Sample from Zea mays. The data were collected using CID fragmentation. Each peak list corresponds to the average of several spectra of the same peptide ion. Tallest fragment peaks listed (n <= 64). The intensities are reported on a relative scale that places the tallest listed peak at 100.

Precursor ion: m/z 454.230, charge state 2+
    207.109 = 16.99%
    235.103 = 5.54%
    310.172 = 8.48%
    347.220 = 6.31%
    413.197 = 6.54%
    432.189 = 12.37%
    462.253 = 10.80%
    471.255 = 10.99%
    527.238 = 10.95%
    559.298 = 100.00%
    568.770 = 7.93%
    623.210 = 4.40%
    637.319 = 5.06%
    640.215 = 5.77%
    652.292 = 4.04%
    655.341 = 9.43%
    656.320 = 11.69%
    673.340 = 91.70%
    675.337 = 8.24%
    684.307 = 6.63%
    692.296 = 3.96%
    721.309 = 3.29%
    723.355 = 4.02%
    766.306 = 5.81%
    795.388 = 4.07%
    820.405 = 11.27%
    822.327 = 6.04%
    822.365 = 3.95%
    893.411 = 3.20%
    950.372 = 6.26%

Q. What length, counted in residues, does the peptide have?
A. Residue count: 8.

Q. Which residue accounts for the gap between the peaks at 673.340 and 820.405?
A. Gap of 147.065 observed, consistent with residue mass 147.068 for phenylalanine (F).

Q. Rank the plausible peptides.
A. SFNPDISK
Match confidence: firm, 99%

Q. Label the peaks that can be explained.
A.
559.298  y(5)
673.340  y(6)
207.109  a(2)
820.405  y(7)
413.197  int. PDIS
347.220  y(3)
235.103  b(2)

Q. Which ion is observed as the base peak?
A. m/z 559.298 represents y(5), namely the last 5 residues (PDISK), charge 1+.

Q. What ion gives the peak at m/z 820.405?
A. Assignment for m/z 820.405: y(7), i.e. the last 7 residues (FNPDISK), charge 1+.

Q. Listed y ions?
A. y3, y5, y6 and y7.

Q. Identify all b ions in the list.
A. b2.